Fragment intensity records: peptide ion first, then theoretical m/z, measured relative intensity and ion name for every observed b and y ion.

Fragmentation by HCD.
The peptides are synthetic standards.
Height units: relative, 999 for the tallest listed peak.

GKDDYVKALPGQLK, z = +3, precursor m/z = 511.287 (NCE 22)
495.77: 749 [b9(2+)]
542.33: 999 [y5]
673.87: 999 [y12(2+)]
678.31: 250 [b6]

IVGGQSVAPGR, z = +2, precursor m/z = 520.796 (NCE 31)
175.12: 20 [y1]
213.16: 230 [b2]
270.18: 30 [b3]
327.20: 10 [b4]
329.19: 170 [y3]
400.23: 220 [y4]
455.26: 20 [b5]
464.25: 40 [y10(2+)]
499.30: 100 [y5]
586.33: 250 [y6]
714.39: 50 [y7]
771.41: 80 [y8]
828.43: 999 [y9]
927.50: 80 [y10]

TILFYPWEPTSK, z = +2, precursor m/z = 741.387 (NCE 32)
147.11: 10 [y1]
215.14: 779 [b2]
234.14: 60 [y2]
328.22: 420 [b3]
335.19: 30 [y3]
422.71: 140 [y7(2+)]
432.25: 839 [y4]
475.29: 70 [b4]
504.25: 80 [y8(2+)]
561.29: 120 [y5]
747.37: 90 [y6]
844.42: 999 [y7]
1007.48: 350 [y8]
1154.55: 180 [y9]
1267.64: 150 [y10]

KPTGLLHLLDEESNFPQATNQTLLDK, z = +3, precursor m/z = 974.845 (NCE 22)
375.22: 71 [y3]
614.83: 500 [y11(2+)]
688.36: 71 [y12(2+)]
717.39: 71 [b13(2+)]
774.41: 214 [b14(2+)]
847.94: 999 [b15(2+)]
932.50: 143 [y8]
960.50: 71 [b17(2+)]
996.02: 71 [b18(2+)]
1003.54: 71 [y9]
1228.65: 642 [y11]

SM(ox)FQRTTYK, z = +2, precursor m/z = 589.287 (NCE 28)
147.11: 799 [y1]
235.07: 400 [b2]
310.18: 599 [y2]
382.14: 100 [b3]
411.22: 100 [y3]
472.25: 300 [y7(2+)]
512.27: 100 [y4]
545.77: 200 [y8(2+)]
666.30: 100 [b5]
668.37: 200 [y5]
767.35: 100 [b6]
796.43: 300 [y6]
868.40: 699 [b7]
943.50: 999 [y7]
1031.46: 799 [b8]

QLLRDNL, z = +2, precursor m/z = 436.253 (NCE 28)
132.10: 457 [y1]
242.15: 86 [b2]
246.14: 57 [y2]
370.71: 571 [b6(2+)]
517.27: 342 [y4]
626.36: 57 [b5]
630.36: 999 [y5]
740.40: 143 [b6]
743.44: 400 [y6]